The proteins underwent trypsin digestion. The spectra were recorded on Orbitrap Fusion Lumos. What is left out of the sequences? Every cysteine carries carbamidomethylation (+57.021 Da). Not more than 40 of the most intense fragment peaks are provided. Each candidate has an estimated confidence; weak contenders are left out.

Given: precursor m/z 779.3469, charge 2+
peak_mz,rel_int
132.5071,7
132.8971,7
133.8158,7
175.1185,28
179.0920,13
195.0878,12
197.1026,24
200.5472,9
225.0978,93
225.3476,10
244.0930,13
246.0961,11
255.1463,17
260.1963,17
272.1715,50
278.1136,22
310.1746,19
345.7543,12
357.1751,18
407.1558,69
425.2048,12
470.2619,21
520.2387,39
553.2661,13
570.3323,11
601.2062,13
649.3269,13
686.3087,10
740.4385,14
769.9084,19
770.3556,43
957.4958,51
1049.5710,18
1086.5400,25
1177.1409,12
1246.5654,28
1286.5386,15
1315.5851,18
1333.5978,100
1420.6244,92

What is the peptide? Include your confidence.
- HSSCEGCGLQAVPR, probability 0.99

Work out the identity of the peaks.
y1: 175.1185
y2: 272.1715
y5: 570.3323
y7: 740.4385
y9: 957.4958
y10: 1086.5400
y11: 1246.5654
y12: 1333.5978
y13: 1420.6244
b2: 225.0978
b5: 601.2062
b12: 1286.5386
y2-NH3: 255.1463
y12-H2O: 1315.5851
a2: 197.1026
precursor-H2O(2+): 770.3556

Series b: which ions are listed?
b2, b5 and b12.

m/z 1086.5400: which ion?
The signal at m/z 1086.5400 corresponds to y10, namely the last 10 residues (EGCGLQAVPR), charge 1+.

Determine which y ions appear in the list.
y1, y2, y5, y7, y9, y10, y11, y12 and y13.

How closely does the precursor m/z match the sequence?
By calculation the m/z is 779.3485, which means an error of -2.0 ppm.